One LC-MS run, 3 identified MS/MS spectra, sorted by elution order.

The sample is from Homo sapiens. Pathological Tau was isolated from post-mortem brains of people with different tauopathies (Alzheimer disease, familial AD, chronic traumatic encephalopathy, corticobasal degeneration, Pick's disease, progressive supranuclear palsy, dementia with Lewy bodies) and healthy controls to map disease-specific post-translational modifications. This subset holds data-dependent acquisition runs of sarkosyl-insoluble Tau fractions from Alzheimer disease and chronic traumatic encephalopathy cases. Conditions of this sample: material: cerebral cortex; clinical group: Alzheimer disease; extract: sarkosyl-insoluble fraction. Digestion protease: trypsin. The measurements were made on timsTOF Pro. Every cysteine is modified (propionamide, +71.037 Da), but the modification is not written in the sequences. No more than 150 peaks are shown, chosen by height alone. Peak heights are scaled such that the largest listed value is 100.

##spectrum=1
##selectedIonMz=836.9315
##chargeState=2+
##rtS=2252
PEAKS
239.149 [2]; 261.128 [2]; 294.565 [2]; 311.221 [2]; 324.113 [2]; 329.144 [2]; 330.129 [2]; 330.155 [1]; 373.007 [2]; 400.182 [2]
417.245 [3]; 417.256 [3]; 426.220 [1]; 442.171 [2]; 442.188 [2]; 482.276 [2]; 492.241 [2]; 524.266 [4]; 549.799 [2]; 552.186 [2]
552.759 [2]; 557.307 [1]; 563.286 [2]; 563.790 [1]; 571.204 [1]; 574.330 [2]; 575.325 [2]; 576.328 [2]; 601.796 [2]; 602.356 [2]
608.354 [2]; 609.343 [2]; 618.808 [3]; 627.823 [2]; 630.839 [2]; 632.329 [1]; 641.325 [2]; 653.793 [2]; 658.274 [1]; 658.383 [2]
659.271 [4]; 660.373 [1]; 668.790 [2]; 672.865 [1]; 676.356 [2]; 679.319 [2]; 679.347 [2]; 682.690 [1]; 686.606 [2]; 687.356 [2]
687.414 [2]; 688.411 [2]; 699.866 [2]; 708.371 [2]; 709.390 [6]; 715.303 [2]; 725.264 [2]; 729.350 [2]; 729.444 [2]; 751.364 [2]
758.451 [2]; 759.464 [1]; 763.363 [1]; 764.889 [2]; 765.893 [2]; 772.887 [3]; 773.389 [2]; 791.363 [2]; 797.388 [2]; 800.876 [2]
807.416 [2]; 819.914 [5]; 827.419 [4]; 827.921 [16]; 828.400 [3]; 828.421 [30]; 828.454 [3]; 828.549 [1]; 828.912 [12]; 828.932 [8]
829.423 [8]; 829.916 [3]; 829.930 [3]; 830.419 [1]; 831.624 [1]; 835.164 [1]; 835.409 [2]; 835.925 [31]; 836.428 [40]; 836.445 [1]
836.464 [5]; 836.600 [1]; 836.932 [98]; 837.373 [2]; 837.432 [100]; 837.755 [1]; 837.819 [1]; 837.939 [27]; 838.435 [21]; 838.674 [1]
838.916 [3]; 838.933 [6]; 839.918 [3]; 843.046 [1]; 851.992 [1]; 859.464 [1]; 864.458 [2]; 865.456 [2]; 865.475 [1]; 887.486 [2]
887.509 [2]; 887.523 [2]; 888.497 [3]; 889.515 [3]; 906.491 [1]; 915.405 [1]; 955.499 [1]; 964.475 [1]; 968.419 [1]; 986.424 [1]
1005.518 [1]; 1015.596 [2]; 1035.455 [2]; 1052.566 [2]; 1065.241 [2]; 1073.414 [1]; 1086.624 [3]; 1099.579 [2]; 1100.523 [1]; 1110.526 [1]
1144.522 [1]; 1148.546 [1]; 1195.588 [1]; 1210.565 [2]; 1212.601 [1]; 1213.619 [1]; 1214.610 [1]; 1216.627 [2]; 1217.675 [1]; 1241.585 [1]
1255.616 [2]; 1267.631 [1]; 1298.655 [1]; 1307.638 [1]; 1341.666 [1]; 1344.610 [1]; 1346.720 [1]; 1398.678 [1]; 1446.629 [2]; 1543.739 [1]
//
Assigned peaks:
574.330,y5+
687.414,y6+
758.451,y7+
887.486,y8+
1015.596,y9+
1086.624,y10+
672.865,y12++
708.371,y13++
772.887,y14++
329.144,b3+
658.274,b6+
915.405,b8+
986.424,b9+
1212.601,b11+
557.307,y5-NH3+
699.866,y13-NH3++
968.419,b9-H2O+
1195.588,b11-NH3+
827.921,prec-H2O++
828.421,prec-NH3++
836.932,prec++
330.129,int. EAE
773.389,y14++ isotope
837.432,prec++ isotope
837.939,prec++ 2nd isotope
838.435,prec++ 3rd isotope
What it could be:
1. QEAEEAKEALLQASR	0.99

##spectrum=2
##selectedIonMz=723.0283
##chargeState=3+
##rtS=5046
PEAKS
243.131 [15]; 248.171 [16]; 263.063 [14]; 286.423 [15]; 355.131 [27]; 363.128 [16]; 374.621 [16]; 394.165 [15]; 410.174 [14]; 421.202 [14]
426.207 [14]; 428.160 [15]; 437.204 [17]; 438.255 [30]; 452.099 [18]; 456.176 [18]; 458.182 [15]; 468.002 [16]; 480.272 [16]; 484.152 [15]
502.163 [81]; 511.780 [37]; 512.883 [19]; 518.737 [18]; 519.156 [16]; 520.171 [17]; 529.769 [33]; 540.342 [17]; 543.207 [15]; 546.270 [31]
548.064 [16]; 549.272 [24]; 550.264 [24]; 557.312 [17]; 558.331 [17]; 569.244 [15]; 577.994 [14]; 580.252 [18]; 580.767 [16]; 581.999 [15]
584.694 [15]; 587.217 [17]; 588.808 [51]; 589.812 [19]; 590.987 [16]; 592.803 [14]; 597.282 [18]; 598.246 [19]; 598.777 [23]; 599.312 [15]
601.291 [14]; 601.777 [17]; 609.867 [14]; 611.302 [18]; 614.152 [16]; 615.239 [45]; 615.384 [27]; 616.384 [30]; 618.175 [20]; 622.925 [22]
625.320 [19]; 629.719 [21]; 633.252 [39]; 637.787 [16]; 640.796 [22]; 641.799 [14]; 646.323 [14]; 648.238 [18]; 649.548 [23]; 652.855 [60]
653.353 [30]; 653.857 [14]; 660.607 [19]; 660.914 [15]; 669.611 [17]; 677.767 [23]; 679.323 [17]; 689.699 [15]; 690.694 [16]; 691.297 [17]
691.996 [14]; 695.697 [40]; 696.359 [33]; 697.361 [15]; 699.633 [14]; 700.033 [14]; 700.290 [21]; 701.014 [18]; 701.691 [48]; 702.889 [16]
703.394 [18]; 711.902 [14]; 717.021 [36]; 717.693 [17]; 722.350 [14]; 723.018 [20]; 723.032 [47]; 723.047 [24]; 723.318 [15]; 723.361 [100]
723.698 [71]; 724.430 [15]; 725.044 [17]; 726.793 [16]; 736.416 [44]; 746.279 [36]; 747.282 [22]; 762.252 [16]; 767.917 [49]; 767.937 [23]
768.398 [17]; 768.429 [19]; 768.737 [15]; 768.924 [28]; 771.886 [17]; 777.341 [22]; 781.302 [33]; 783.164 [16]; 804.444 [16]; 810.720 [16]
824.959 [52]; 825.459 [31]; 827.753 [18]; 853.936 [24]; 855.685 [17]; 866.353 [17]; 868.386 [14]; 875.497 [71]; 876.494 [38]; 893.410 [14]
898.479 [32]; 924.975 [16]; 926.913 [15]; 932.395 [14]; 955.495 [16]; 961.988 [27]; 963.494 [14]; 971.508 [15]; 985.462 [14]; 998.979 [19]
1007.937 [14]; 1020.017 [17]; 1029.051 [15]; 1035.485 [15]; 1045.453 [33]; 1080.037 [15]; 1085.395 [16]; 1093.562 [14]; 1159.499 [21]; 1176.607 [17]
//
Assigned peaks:
615.384,y5+
875.497,y7+
438.255,y7++
511.780,y8++
1176.607,y10+
588.808,y10++
652.855,y11++
767.917,y13++
955.495,y16++
520.171,b5+
633.252,b6+
355.131,b4-H2O+
456.176,b5-CH4SO+
502.163,b5-H2O+
615.239,b6-H2O+
746.279,b7-H2O+
637.787,b12-H2O++
701.691,prec-CH4SO+++
717.021,prec-H2O+++
653.353,y11++ isotope
653.857,y11++ 2nd isotope
747.282,b7-H2O+ isotope
876.494,y7+ isotope
What it could be:
1. EGADM[Oxidation]LMVKPGM[Oxidation]PYLDIVR	0.90

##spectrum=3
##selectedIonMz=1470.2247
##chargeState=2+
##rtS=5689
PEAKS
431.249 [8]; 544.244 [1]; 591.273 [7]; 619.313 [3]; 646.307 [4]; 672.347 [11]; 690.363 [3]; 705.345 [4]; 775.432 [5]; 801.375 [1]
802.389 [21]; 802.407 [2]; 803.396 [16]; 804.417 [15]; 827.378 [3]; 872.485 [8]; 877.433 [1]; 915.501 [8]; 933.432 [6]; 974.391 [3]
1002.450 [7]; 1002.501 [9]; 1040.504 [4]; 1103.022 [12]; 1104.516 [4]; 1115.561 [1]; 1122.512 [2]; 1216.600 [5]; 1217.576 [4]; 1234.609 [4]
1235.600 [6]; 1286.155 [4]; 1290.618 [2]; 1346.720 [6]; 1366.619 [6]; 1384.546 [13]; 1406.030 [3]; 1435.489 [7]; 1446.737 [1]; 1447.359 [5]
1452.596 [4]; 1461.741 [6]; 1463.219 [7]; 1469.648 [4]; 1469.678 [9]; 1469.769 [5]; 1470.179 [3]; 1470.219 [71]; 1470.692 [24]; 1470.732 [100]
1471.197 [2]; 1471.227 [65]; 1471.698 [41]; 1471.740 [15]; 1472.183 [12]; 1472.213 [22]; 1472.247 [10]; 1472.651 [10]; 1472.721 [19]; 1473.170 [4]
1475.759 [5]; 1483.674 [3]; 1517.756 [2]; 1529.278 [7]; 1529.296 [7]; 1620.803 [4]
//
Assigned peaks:
705.345,y7+
802.389,y8+
1002.501,y10+
1446.737,y14+
1517.756,y15+
933.432,b8+
1234.609,b11+
672.347,b6-NH3+
801.375,b7-NH3+
1002.450,b9-H2O+
1216.600,b11-H2O+
1217.576,b11-NH3+
1470.219,prec++
803.396,y8+ isotope
1470.732,prec++ isotope
1471.227,prec++ 2nd isotope
1471.740,prec++ 3rd isotope
What it could be:
1. LNLSNFEDSTLSTATTLESIPSSTGEPK	0.90